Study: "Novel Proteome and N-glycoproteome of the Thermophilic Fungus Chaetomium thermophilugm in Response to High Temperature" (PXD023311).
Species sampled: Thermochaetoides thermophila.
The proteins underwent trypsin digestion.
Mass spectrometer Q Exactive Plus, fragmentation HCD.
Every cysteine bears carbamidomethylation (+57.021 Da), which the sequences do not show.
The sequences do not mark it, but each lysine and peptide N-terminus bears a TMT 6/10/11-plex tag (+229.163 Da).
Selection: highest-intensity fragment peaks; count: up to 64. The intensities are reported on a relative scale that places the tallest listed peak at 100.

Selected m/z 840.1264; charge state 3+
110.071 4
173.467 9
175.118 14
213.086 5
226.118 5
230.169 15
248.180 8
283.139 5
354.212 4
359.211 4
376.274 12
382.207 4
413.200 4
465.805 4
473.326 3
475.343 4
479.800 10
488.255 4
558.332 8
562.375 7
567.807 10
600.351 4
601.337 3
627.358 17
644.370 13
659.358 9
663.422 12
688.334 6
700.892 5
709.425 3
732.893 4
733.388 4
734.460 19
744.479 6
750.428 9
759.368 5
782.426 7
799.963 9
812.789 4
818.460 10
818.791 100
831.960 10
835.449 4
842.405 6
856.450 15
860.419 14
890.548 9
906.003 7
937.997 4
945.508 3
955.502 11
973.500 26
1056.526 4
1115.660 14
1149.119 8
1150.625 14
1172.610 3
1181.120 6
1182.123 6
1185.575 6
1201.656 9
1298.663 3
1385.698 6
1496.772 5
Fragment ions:
y1 175.118
y5 644.370
y7 856.450
y10 1201.656
b1 359.211
b2 488.255
b3 601.337
b4^2 479.800
b7^2 659.358
b8^2 732.893
b9^2 782.426
b10^2 831.960
b12^2 937.997
y11-H2O 1298.663
y13-CH4SO 1496.772
precursor-CH4SO^3 818.791
tag ion 230.169
b8^2 M+1 733.388
Candidate: EEIKPM[+15.9949]DFVVPDQIIDR (prob. 99%)
Modifications: oxidation on M6
Calculated mass: 2517.3555 Da
Precursor error: +0.8 ppm
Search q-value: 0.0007